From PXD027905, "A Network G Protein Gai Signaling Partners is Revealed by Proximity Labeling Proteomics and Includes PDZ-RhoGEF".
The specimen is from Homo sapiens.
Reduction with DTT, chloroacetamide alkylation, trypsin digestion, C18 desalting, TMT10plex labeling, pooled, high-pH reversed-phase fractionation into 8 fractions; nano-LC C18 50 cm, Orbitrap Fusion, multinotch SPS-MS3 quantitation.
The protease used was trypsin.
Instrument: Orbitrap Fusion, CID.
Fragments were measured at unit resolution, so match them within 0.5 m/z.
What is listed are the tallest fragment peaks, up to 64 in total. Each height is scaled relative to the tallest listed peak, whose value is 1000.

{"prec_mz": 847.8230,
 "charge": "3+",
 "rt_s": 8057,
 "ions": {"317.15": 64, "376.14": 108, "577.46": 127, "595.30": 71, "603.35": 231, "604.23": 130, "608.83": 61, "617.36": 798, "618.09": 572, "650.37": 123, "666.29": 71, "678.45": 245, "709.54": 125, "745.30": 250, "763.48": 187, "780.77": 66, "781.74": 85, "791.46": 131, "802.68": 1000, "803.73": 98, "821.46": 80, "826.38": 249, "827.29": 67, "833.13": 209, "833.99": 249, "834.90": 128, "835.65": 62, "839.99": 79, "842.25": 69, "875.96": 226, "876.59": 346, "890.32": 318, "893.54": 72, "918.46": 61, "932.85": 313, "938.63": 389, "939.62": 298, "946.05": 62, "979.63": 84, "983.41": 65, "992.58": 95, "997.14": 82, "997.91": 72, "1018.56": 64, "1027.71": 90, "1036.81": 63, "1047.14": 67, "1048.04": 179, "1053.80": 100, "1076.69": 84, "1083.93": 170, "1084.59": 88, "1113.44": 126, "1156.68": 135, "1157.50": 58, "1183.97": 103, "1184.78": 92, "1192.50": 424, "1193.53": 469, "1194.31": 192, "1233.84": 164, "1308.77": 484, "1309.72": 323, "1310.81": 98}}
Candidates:
1) [TMT6plex]-SMTTILK[TMT6plex]PSADFLTSNK[TMT6plex] (confident, 99%)
Modifications: a TMT 6/10/11-plex tag on the N-terminus, a TMT 6/10/11-plex tag on K7 and a TMT 6/10/11-plex tag on K17 | Elemental formula: C105[13C]12H196N23[15N]3O33S | Calculated monoisotopic mass: 2540.4492 Da | Precursor mass error: -0.8 ppm | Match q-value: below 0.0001 | Protein match: Dedicator of cytokinesis protein 9 (DOCK9, Q9BZ29) | Residues: 939-955 | Stretches of unproven order: S15-N16
Assignments: 577.46 y3, 678.45 y4, 791.46 y5, 938.63 y6, 1308.77 y10, 890.32 y12^2+, 997.14 y14^2+, 1048.04 y15^2+, 1113.44 y16^2+, 317.15 b1, 650.37 b4, 763.48 b5, 876.59 b6, 1233.84 b7, 617.36 b7^2+, 666.29 b8^2+, 709.54 b9^2+, 745.30 b10^2+, 802.68 b11^2+, 875.96 b12^2+, 932.85 b13^2+, 983.41 b14^2+, 1083.93 b16^2+, 939.62 y6 iso1, 1309.72 y10 iso1